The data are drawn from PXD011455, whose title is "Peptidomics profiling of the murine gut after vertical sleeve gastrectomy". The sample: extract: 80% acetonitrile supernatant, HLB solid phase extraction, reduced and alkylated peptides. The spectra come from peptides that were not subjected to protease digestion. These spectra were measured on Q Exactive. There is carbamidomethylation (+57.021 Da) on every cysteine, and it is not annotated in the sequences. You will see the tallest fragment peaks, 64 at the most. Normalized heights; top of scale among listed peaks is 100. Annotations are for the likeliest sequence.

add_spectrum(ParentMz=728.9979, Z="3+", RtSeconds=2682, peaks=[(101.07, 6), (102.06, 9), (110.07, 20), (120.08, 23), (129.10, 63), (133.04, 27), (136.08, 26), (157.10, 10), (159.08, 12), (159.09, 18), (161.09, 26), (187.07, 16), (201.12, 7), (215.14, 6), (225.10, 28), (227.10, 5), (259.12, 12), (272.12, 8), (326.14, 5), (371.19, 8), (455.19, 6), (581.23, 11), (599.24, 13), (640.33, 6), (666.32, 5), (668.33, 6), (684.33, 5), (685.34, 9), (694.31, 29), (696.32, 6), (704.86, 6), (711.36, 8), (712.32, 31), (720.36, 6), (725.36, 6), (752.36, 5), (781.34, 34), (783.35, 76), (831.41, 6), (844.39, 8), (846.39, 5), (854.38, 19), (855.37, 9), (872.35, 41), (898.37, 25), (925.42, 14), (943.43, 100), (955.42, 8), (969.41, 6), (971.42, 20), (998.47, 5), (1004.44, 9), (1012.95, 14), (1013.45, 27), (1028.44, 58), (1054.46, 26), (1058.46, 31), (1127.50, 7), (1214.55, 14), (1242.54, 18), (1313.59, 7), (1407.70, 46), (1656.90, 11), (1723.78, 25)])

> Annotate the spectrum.
161.09 y(2); 846.39 y(7); 943.43 y(8); 1058.46 y(9); 1214.55 y(11); 225.10 b(2); 326.14 b(3); 455.19 b(4); 599.24 b(6); 712.32 b(7); 872.35 b(8); 971.42 b(9); 1028.44 b(10); 1127.50 b(11); 1242.54 b(12); 1723.78 b(16); 955.42 b(17)++; 1012.95 b(18)++; 925.42 y(8)-H2O; 581.23 b(6)-H2O; 694.31 b(7)-H2O; 1004.44 b(18)-NH3++; 684.33 a(7); 129.10 int(VG-CO); 157.10 int(VG); 159.08 int(EG-CO); 187.07 int(EG); 201.12 int(SL); 272.12 int(GVD); 371.19 int(VGVD); 668.33 int(PNRNW); 783.35 int(PNRNWD); 102.06 imm E; 110.07 imm H; 133.04 imm C(cam); 159.09 imm W

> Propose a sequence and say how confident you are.
SHTEGSLCVGVDPNRNWDAA
ID confidence: very strong

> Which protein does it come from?
Carboxypeptidase A1 (Cpa1, Q7TPZ8), residues 241 to 260.